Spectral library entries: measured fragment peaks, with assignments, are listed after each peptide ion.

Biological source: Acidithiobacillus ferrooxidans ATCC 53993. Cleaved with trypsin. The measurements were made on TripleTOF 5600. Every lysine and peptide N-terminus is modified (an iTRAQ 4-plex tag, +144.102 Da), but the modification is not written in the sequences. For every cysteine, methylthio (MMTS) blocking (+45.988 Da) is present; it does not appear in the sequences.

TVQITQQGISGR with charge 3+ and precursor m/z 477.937
101.076, 10
110.073, 29
120.084, 14
145.109, 20 tag ion
175.121, 19 y(1)
215.119, 8
218.167, 19
232.142, 11 y(2)
246.156, 28 b(1)
254.165, 9
255.145, 17
257.141, 10
282.157, 12
284.137, 8
291.222, 18
297.141, 12
299.175, 10
301.196, 8
302.148, 24 y(3)-NH3
317.225, 10 a(2)
319.176, 28 y(3)
322.141, 8
327.168, 9
344.225, 10
345.229, 25 b(2)
359.183, 8
362.254, 31
365.189, 9
372.209, 7
379.179, 9
388.252, 9
432.220, 21
435.243, 9
442.246, 9
445.297, 22 a(3)
473.285, 100 b(3)
486.308, 14
489.284, 48 y(5)
506.274, 23
514.310, 7
515.339, 9
517.305, 9
529.301, 6
539.293, 7
566.299, 10
569.322, 7
586.361, 20 b(4)
600.317, 15 y(6)-NH3
617.334, 29 y(6)
623.339, 8
626.340, 7
634.310, 7
642.396, 7
653.339, 7
654.343, 7
669.394, 12 b(5)-H2O
687.411, 7 b(5)
710.357, 7
711.349, 11
728.374, 21 y(7)-NH3
745.388, 12 y(7)
768.377, 14
771.438, 8
1025.546, 7
Posterior probability: 0.99

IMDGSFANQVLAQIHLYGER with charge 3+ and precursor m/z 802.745
110.072, 31 immonium H
120.082, 31 immonium F
136.075, 17 immonium Y
145.109, 38 tag ion
227.102, 18
228.186, 17
243.111, 16
251.150, 26 IH internal
258.193, 14 b(1)
273.169, 32
291.215, 35
301.171, 22
313.184, 14 LAQ internal
362.209, 19
386.245, 22
389.205, 18
396.197, 17
443.166, 24
450.242, 20 AQIH internal
499.332, 30
504.256, 43 b(3)
507.223, 16 y(4)-NH3
524.239, 34 y(4)
529.286, 17
535.328, 15
561.279, 38 b(4)
570.368, 21
604.313, 15
620.317, 39 a(5)
630.294, 52 b(5)-H2O
637.328, 44 y(5)
648.309, 81 b(5)
664.358, 17
685.394, 68
749.367, 14
751.479, 18
756.429, 48
767.386, 30 a(6)
771.401, 15
773.495, 17
774.383, 74 y(6)
777.370, 40 b(6)-H2O
792.430, 24
795.378, 64 b(6)
822.503, 23
827.471, 48
864.423, 15
866.415, 64 b(7)
887.468, 36 y(7)
921.472, 18
933.528, 31
934.484, 15
980.463, 46 b(8)
997.506, 30 y(8)-H2O
1015.521, 38 y(8)
1086.559, 81 y(9)
1091.511, 16
1108.523, 41 b(9)
1196.685, 16
1199.642, 100 y(10)
1207.600, 18 b(10)
1298.735, 32 y(11)
1308.696, 14
1846.997, 17
Posterior probability: 0.99

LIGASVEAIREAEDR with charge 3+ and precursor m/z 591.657
110.070, 10
112.088, 12 immonium R-NH3
145.109, 63 tag ion
175.119, 42 y(1)
199.179, 17
201.101, 11
216.098, 12 GAS internal
230.199, 25 a(1)
258.193, 40 b(1)
269.143, 12
284.182, 16
290.146, 42 y(2)
291.218, 17
301.200, 13
316.150, 12 SVE internal
371.281, 14 b(2)
428.300, 25 b(3)
453.241, 11
480.248, 16 y(8)^2
490.230, 26 y(4)
497.257, 11
499.334, 29 b(4)
516.294, 12
517.299, 14
558.323, 10
568.360, 32 b(5)-H2O
584.239, 14
586.368, 35 b(5)
601.253, 20 y(5)-H2O
619.271, 24 y(5)
667.428, 12 b(6)-H2O
670.362, 11
698.325, 10
715.339, 14
785.388, 16
814.484, 11 b(7)
871.419, 32 y(7)-NH3
885.509, 14 b(8)
899.456, 14
914.426, 14
942.466, 35 y(8)-NH3
1028.491, 26
1053.490, 14
1071.512, 39 y(9)-NH3
1085.553, 14
1100.548, 11
1113.558, 12
1170.567, 19 y(10)-NH3
1198.658, 14
1214.600, 11
1226.628, 14
1228.576, 29
1246.595, 14
1257.613, 16 y(11)-NH3
1311.727, 12
1339.725, 12
1341.649, 36
1359.689, 16
1385.673, 29 y(13)-NH3
1402.684, 53 y(13)
1454.758, 27
1515.745, 100
1628.851, 78
1772.960, 55 p
Posterior probability: 0.99